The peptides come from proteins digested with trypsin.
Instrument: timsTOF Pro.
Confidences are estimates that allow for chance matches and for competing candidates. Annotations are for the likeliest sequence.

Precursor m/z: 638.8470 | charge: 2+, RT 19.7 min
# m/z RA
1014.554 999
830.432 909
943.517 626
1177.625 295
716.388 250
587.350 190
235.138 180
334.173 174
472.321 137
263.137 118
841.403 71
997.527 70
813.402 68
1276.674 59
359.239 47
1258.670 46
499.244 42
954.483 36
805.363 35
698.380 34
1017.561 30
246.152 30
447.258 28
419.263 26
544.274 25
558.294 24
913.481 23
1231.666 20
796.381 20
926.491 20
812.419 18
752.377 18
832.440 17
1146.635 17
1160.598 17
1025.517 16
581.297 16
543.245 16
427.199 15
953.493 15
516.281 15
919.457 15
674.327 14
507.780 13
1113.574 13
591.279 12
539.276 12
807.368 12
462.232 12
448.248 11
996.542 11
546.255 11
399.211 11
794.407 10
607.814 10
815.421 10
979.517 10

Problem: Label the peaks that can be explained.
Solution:
mz,ion
246.152,y2
263.137,b2
334.173,b3
359.239,y3
419.263,a4
447.258,b4
462.232,YALN internal
472.321,y4
507.780,y9++
544.274,b5-NH3
587.350,y5
698.380,y6-H2O
716.388,y6
805.363,b7
812.419,y7-H2O
813.402,y7-NH3
830.432,y7
926.491,y8-NH3
943.517,y8
996.542,y9-H2O
997.527,y9-NH3
1014.554,y9
1160.598,y10-NH3
1177.625,y10

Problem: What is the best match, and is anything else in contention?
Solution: VYALNEDLIAR (secure, 99%)

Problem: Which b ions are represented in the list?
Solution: b2, b3, b4 and b7.

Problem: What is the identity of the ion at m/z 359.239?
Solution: m/z 359.239 represents y3, namely the last 3 residues (IAR), charge 1+.

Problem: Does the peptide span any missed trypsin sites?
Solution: There are none.